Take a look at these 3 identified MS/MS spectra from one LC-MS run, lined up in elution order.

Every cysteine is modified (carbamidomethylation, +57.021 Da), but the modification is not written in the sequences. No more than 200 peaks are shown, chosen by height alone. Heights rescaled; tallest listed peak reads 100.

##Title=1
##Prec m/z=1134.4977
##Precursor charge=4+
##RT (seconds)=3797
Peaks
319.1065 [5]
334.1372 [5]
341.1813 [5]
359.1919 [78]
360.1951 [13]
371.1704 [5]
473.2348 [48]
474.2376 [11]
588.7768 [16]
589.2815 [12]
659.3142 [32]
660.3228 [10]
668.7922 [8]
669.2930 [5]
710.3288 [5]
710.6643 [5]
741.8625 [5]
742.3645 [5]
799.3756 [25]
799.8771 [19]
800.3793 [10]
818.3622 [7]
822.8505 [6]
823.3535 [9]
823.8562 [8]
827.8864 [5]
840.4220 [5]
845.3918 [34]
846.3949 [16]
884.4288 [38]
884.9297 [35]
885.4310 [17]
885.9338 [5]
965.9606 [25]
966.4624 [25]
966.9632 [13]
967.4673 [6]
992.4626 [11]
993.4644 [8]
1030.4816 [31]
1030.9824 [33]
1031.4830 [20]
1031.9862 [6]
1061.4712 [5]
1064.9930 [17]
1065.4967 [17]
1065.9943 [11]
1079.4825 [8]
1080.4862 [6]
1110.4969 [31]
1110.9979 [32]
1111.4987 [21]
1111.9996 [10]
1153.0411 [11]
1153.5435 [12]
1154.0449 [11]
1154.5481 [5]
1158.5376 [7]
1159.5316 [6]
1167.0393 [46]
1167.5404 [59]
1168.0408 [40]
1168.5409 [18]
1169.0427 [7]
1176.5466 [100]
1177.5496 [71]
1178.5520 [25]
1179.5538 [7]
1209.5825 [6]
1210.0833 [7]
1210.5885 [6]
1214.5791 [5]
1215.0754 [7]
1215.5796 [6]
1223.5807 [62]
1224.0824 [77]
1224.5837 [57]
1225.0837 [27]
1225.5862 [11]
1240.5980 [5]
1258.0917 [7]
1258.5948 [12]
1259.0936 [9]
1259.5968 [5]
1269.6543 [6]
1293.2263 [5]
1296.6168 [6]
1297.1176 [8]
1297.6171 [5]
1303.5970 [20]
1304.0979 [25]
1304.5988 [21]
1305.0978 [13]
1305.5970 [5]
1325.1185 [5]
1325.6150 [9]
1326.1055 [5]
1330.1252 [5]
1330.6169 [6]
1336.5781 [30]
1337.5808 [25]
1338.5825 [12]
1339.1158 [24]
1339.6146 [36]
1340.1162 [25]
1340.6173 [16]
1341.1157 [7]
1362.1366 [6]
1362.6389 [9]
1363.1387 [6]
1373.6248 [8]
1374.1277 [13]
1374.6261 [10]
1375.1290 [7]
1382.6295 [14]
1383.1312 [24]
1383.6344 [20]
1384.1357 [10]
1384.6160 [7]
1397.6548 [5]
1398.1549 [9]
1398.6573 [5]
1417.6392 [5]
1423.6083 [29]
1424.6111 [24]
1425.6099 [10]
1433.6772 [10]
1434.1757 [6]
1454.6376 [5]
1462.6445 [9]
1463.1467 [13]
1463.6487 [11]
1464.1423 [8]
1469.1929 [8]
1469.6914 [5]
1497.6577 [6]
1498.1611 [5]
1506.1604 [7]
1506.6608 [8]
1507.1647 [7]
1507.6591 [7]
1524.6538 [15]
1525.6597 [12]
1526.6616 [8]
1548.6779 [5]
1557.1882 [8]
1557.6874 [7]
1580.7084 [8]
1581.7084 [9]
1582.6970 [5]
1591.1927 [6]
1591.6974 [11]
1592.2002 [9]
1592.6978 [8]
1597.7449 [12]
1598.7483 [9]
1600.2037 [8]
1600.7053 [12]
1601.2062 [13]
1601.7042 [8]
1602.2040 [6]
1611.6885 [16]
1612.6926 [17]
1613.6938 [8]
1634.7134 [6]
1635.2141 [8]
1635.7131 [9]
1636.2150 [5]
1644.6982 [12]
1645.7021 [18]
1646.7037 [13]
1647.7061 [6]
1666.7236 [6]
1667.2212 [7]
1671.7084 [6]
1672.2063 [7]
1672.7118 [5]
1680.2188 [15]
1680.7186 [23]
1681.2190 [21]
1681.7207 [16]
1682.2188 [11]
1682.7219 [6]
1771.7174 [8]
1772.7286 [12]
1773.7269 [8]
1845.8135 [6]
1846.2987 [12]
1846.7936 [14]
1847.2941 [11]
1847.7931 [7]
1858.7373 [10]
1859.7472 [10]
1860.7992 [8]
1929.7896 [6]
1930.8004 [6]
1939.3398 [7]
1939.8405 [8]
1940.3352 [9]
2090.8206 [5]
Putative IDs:
1. ERLQSPEERDELDGLYECILCASCSTSCPSFWWNPDK (prob. 0.99)
Peak identities:
internal CAS	319.11
y3-H2O	341.18
y3	359.19
y3 iso1	360.20
y4	473.23
y4 iso1	474.24
y9++	588.78
y9++ iso1	589.28
y5	659.31
y5 iso1	660.32
y10++	668.79
y10++ iso1	669.29
b12++	741.86
b12++ iso1	742.36
b13++	799.38
b13++ iso1	799.88
b13++ iso2	800.38
internal PSFWWN	818.36
b14++	827.89
b7	840.42
y6	845.39
y6 iso1	846.39
b15++	884.43
b15++ iso1	884.93
b15++ iso2	885.43
b15++ iso3	885.93
b16++	965.96
b16++ iso1	966.46
b16++ iso2	966.96
b16++ iso3	967.47
y7	992.46
y7 iso1	993.46
b17++	1030.48
b17++ iso1	1030.98
b17++ iso2	1031.48
b17++ iso3	1031.99
b18++	1110.50
b18++ iso1	1111.00
b18++ iso2	1111.50
b18++ iso3	1112.00
y9-H2O	1158.54
y9-H2O iso1	1159.53
b19++	1167.04
b19++ iso1	1167.54
b19++ iso2	1168.04
b19++ iso3	1168.54
y9	1176.55
y9 iso1	1177.55
y9 iso2	1178.55
y9 iso3	1179.55
b20-H2O++	1214.58
b20-H2O++ iso1	1215.08
b20-H2O++ iso2	1215.58
b20++	1223.58
b20++ iso1	1224.08
b20++ iso2	1224.58
b20++ iso3	1225.08
b10	1240.60
b21++	1303.60
b21++ iso1	1304.10
b21++ iso2	1304.60
b21++ iso3	1305.10
y10	1336.58
y10 iso1	1337.58
y10 iso2	1338.58
b22++	1339.12
b22++ iso1	1339.61
b22++ iso2	1340.12
b22++ iso3	1340.62
b23-H2O++	1373.62
b23-H2O++ iso1	1374.13
b23-H2O++ iso2	1374.63
b23-H2O++ iso3	1375.13
b23++	1382.63
b23++ iso1	1383.13
b23++ iso2	1383.63
b23++ iso3	1384.14
y11	1423.61
y11 iso1	1424.61
y11 iso2	1425.61
b24++	1462.64
b24++ iso1	1463.15
b24++ iso2	1463.65
b24++ iso3	1464.14
b25-NH3++	1497.66
b25-NH3++ iso1	1498.16
b25++	1506.16
b25++ iso1	1506.66
b25++ iso2	1507.16
b25++ iso3	1507.66
y12	1524.65
y12 iso1	1525.66
y12 iso2	1526.66
b13-NH3	1580.71
b13-NH3 iso1	1581.71
b27-H2O++	1591.19
b27-H2O++ iso1	1591.70
b27-H2O++ iso2	1592.20
b27-H2O++ iso3	1592.70
b13	1597.74
b13 iso1	1598.75
b27++	1600.20
b27++ iso1	1600.71
b27++ iso2	1601.21
b27++ iso3	1601.70
y13	1611.69
y13 iso1	1612.69
y13 iso2	1613.69
b28-NH3++	1671.71
b28-NH3++ iso1	1672.21
b28-NH3++ iso2	1672.71
b28++	1680.22
b28++ iso1	1680.72
b28++ iso2	1681.22
b28++ iso3	1681.72
y14	1771.72
y14 iso1	1772.73
y14 iso2	1773.73
y15	1858.74
y15 iso1	1859.75
y16	1929.79
y16 iso1	1930.80

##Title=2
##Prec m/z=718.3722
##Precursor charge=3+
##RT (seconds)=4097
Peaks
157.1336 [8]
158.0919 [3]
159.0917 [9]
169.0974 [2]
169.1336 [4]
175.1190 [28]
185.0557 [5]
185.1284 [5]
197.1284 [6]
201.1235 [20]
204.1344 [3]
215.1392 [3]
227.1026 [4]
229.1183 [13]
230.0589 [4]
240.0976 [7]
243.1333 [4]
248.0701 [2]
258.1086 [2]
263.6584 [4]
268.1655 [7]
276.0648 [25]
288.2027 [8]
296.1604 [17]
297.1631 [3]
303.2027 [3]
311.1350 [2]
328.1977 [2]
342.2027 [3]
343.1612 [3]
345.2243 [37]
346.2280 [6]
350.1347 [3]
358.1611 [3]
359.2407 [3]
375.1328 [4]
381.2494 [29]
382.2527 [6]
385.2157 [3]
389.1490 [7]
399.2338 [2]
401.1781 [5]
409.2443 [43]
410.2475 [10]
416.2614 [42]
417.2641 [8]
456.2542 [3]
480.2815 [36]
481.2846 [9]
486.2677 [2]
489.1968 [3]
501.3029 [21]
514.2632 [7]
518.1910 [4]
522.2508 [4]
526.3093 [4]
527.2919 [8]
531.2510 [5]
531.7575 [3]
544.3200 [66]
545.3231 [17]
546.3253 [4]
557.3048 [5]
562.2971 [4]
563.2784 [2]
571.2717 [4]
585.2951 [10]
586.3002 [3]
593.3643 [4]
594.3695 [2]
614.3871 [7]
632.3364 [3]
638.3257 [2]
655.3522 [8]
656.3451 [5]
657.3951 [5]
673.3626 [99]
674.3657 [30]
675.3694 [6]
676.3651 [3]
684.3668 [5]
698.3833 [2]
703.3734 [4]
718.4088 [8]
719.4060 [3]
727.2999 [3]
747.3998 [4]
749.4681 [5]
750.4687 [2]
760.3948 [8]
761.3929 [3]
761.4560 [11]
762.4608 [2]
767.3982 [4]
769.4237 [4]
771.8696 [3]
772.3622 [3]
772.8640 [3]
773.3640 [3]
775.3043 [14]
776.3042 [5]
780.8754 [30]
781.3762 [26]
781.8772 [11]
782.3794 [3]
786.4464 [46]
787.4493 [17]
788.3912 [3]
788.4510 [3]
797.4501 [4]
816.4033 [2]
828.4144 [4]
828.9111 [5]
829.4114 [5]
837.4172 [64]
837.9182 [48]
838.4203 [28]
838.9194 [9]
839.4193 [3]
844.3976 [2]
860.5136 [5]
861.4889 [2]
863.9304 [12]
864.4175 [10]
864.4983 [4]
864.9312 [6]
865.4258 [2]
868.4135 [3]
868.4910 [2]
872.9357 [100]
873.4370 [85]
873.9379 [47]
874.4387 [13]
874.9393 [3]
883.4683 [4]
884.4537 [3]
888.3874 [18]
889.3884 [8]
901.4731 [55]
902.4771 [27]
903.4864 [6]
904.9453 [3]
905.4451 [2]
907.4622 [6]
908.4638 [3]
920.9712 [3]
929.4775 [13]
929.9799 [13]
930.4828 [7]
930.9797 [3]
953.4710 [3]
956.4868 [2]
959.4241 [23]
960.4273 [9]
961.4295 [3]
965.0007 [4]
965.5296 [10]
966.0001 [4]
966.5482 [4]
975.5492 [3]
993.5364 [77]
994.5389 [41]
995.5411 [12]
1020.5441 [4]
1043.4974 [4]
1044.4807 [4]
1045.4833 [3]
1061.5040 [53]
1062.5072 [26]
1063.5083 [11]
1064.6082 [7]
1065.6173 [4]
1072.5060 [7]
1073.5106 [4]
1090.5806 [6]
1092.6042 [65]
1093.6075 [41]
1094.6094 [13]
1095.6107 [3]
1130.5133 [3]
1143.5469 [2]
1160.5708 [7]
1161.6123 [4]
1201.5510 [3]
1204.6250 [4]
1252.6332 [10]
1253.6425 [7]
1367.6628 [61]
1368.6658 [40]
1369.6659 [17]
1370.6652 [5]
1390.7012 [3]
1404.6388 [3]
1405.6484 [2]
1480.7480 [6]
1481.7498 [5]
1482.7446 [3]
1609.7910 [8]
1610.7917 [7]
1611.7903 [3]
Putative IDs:
1. [Gln->pyro-Glu]-QLALAIRDEVCDLEQAGIR (prob. 0.99)
Peak identities:
internal LA-CO	157.13
y1-NH3	158.09
y1	175.12
internal LA	185.13
a2	197.13
internal EV-CO	201.12
internal LE-CO	215.14
internal EV	229.12
internal EQ-H2O	240.10
internal LE	243.13
internal CD-CO	248.07
internal EQ	258.11
a3	268.17
internal CD	276.06
y2	288.20
b3	296.16
b3 iso1	297.16
y3-NH3	328.20
y3	345.22
y3 iso1	346.23
internal DLE	358.16
internal VCD	375.13
a4	381.25
a4 iso1	382.25
y7-NH3++	385.22
internal EVC	389.15
y4-NH3	399.23
internal RDE	401.18
b4	409.24
b4 iso1	410.25
y4	416.26
y4 iso1	417.26
internal AIRD	456.25
b5	480.28
b5 iso1	481.28
internal IRDE	514.26
internal CDLE	518.19
y9-H2O++	522.25
y5-NH3	527.29
y9++	531.25
y9++ iso1	531.76
y5	544.32
y5 iso1	545.32
y5 iso2	546.33
b6	593.36
b6 iso1	594.37
y6-H2O	655.35
y6	673.36
y6 iso1	674.37
y6 iso2	675.37
b7	749.47
b7 iso1	750.47
y7-NH3	769.42
y13-H2O++	771.87
y13-NH3++	772.36
y13-NH3++ iso1	772.86
y13-NH3++ iso2	773.36
y13++	780.88
y13++ iso1	781.38
y13++ iso2	781.88
y13++ iso3	782.38
y7	786.45
y7 iso1	787.45
y7 iso2	788.45
y14-H2O++	828.41
y14-H2O++ iso1	828.91
y14-H2O++ iso2	829.41
y14++	837.42
y14++ iso1	837.92
y14++ iso2	838.42
y14++ iso3	838.92
y15-H2O++	863.93
y15-NH3++	864.42
b8	864.50
y15++	872.94
y15++ iso1	873.44
y15++ iso2	873.94
y15++ iso3	874.44
y8-H2O	883.47
y8-NH3	884.45
y8	901.47
y8 iso1	902.48
y8 iso2	903.49
b16++	904.95
b16++ iso1	905.45
y16-NH3++	920.97
y16++	929.48
y16++ iso1	929.98
y16++ iso2	930.48
y16++ iso3	930.98
y17-NH3++	956.49
y17++	965.00
b9	993.54
b9 iso1	994.54
b9 iso2	995.54
y9-H2O	1043.50
y9-NH3	1044.48
y9-NH3 iso1	1045.48
y9	1061.50
y9 iso1	1062.51
y9 iso2	1063.51
a10	1064.61
a10 iso1	1065.62
b10	1092.60
b10 iso1	1093.61
b10 iso2	1094.61
b10 iso3	1095.61
y10-NH3	1143.55
y10	1160.57
b11	1252.63
b11 iso1	1253.64
b12	1367.66
b12 iso1	1368.67
b12 iso2	1369.67
b12 iso3	1370.67
y12	1404.64
y12 iso1	1405.65
b13	1480.75
b13 iso1	1481.75
b13 iso2	1482.74
b14	1609.79
b14 iso1	1610.79
b14 iso2	1611.79

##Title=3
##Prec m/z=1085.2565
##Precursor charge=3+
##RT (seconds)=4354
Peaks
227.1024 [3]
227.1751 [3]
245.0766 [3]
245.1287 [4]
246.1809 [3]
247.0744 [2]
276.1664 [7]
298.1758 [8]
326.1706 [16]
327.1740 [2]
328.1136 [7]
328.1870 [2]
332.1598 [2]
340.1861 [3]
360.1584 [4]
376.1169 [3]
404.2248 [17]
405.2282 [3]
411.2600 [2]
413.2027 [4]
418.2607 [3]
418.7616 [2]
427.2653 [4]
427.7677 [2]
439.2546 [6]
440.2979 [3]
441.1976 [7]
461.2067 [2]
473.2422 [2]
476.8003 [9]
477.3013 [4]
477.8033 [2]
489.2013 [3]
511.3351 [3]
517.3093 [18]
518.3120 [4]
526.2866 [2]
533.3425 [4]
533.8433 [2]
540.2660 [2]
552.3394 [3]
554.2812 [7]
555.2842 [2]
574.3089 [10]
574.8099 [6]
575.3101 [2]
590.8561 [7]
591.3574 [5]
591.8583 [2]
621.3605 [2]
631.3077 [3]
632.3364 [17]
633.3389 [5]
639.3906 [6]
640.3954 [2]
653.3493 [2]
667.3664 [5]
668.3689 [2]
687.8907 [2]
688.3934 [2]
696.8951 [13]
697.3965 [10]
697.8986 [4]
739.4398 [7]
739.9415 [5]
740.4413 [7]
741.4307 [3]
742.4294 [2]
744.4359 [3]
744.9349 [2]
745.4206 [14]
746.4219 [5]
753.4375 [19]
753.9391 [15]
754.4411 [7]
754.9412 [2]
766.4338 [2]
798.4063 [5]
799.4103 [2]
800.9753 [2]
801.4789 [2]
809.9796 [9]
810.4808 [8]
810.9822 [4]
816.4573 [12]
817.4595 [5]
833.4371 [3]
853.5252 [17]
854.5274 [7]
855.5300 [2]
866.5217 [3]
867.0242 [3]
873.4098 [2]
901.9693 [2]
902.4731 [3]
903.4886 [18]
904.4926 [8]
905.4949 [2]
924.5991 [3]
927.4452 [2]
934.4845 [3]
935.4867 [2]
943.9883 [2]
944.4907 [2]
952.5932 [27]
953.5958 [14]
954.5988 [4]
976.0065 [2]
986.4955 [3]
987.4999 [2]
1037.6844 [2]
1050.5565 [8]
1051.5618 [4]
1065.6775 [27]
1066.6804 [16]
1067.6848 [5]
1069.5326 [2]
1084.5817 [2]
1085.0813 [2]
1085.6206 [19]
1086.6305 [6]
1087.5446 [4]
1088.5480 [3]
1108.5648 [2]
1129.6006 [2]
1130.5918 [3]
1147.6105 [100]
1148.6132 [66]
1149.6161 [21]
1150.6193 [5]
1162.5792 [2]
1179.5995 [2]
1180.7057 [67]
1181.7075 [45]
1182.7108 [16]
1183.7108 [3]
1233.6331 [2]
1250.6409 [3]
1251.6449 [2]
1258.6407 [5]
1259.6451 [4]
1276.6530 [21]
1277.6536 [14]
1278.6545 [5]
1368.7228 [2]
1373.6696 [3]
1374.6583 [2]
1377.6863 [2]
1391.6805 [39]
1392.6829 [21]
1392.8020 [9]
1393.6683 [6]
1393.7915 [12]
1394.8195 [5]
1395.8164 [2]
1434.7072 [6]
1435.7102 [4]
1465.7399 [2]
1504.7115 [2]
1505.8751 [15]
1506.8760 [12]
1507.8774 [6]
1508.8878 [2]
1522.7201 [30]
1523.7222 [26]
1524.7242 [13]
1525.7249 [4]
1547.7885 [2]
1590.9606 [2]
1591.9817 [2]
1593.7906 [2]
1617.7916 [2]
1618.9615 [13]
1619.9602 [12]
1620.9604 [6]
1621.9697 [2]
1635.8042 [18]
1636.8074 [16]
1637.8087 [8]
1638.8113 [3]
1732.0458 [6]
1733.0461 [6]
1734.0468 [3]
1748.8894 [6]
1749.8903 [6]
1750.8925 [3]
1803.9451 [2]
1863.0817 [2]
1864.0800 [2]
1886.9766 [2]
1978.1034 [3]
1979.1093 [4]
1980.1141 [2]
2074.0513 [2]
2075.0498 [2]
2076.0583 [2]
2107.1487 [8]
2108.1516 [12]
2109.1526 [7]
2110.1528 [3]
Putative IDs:
1. RVALAQTLVLDPDIILMDEPFSALDIQTR (prob. 0.99)
Peak identities:
internal EP	227.10
internal II	227.18
internal DE	245.08
internal PF	245.13
internal MD	247.07
y2	276.17
internal LDP	326.17
internal LDP iso1	327.17
internal DPD	328.11
internal VLD	328.19
internal PFS	332.16
internal LMD	360.16
internal MDE	376.12
y3	404.22
y3 iso1	405.23
b8-H2O++	418.26
b8-H2O++ iso1	418.76
b8++	427.27
b8++ iso1	427.77
internal PDII	439.25
b4	440.30
internal LDPD	441.20
internal EPFS	461.21
internal ILMD	473.24
b9++	476.80
b9++ iso1	477.30
b9++ iso2	477.80
internal LMDE	489.20
b5	511.34
y4	517.31
y4 iso1	518.31
b10++	533.34
b10++ iso1	533.84
internal PDIIL	552.34
y10++	574.31
y10++ iso1	574.81
y10++ iso2	575.31
b11++	590.86
b11++ iso1	591.36
b11++ iso2	591.86
internal PFSALD	631.31
y5	632.34
y5 iso1	633.34
b6	639.39
b6 iso1	640.40
b13-H2O++	687.89
b13-H2O++ iso1	688.39
b13++	696.90
b13++ iso1	697.40
b13++ iso2	697.90
b7	740.44
b14-H2O++	744.44
b14-H2O++ iso1	744.93
y6	745.42
y6 iso1	746.42
b14++	753.44
b14++ iso1	753.94
b14++ iso2	754.44
b14++ iso3	754.94
b15-H2O++	800.98
b15-H2O++ iso1	801.48
b15++	809.98
b15++ iso1	810.48
b15++ iso2	810.98
y7	816.46
y7 iso1	817.46
b8	853.53
b8 iso1	854.53
b8 iso2	855.53
b16++	866.52
b16++ iso1	867.02
y8	903.49
y8 iso1	904.49
y8 iso2	905.49
a9	924.60
b9	952.59
b9 iso1	953.60
b9 iso2	954.60
a10	1037.68
y9	1050.56
y9 iso1	1051.56
b10	1065.68
b10 iso1	1066.68
b10 iso2	1067.68
y10-H2O	1129.60
y10-NH3	1130.59
y10	1147.61
y10 iso1	1148.61
y10 iso2	1149.62
y10 iso3	1150.62
b11	1180.71
b11 iso1	1181.71
b11 iso2	1182.71
b11 iso3	1183.71
y11-H2O	1258.64
y11-H2O iso1	1259.65
y11	1276.65
y11 iso1	1277.65
y11 iso2	1278.65
y12-H2O	1373.67
y12	1391.68
y12 iso1	1392.68
y13-H2O	1504.71
b14	1505.88
b14 iso1	1506.88
b14 iso2	1507.88
b14 iso3	1508.89
y13	1522.72
y13 iso1	1523.72
y13 iso2	1524.72
y13 iso3	1525.72
a15	1590.96
y14-H2O	1617.79
b15	1618.96
b15 iso1	1619.96
b15 iso2	1620.96
b15 iso3	1621.97
y14	1635.80
y14 iso1	1636.81
y14 iso2	1637.81
y14 iso3	1638.81
b16	1732.05
b16 iso1	1733.05
b16 iso2	1734.05
y15	1748.89
y15 iso1	1749.89
y15 iso2	1750.89
b17	1863.08
b17 iso1	1864.08
b18	1978.10
b18 iso1	1979.11
b18 iso2	1980.11
y18	2074.05
y18 iso1	2075.05
y18 iso2	2076.06
b19	2107.15
b19 iso1	2108.15
b19 iso2	2109.15
b19 iso3	2110.15

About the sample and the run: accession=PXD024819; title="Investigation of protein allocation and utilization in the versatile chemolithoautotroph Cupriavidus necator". The sample is from Cupriavidus necator H16. Cleavage enzyme: trypsin. Acquisition details: instrument Q Exactive HF, fragmentation HCD.